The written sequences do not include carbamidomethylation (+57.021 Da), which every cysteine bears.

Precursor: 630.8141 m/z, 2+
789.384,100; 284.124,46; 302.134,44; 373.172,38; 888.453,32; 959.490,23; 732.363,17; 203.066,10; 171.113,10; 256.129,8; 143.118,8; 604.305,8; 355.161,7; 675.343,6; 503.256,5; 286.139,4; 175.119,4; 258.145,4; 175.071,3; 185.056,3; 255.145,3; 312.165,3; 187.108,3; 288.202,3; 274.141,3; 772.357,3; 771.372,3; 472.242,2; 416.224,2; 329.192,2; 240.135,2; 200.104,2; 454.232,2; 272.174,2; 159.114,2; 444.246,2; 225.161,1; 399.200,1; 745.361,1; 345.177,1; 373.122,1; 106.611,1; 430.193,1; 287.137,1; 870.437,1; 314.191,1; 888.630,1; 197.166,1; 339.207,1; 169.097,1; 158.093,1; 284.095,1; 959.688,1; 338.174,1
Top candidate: DSVAVGGATSSGPR
Assignment confidence: 99%
Alternatives: none
Formula: C50H85N17O21; Theoretical neutral mass: 1259.6106 Da; Precursor mass error: +2.4 ppm; Explained intensity: 93%; Bonds covered: 12 of 13; Neutral mass: 1259.614 Da
Peak assignments: 175.12 y1, 272.17 y2, 329.19 y3, 416.22 y4, 503.26 y5, 604.31 y6, 675.34 y7, 338.17 y7++, 732.36 y8, 789.38 y9, 888.45 y10, 959.49 y11, 203.07 b2, 302.13 b3, 373.17 b4, 472.24 b5, 158.09 y1-NH3, 255.15 y2-NH3, 312.17 y3-NH3, 399.20 y4-NH3, 771.37 y9-H2O, 772.36 y9-NH3, 870.44 y10-H2O, 185.06 b2-H2O, 284.12 b3-H2O, 355.16 b4-H2O, 454.23 b5-H2O, 175.07 a2, 274.14 a3, 345.18 a4, 444.25 a5, 143.12 int(VA-CO), 159.11 int(SV-CO), 169.10 int(SV-H2O), 171.11 int(VA), 187.11 int(SV), 240.14 int(SVA-H2O), 258.15 int(SVA), 287.14 int(GGAT)

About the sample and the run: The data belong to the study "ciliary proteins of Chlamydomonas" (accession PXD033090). Organism: Chlamydomonas reinhardtii. Recorded for this sample: strain: 21gr (CC-1690, mt+); genotype: wild type; material: cilia. Proteins were proteolysed with trypsin. Mass spectrometer: Q Exactive HF. Fragmentation method: HCD.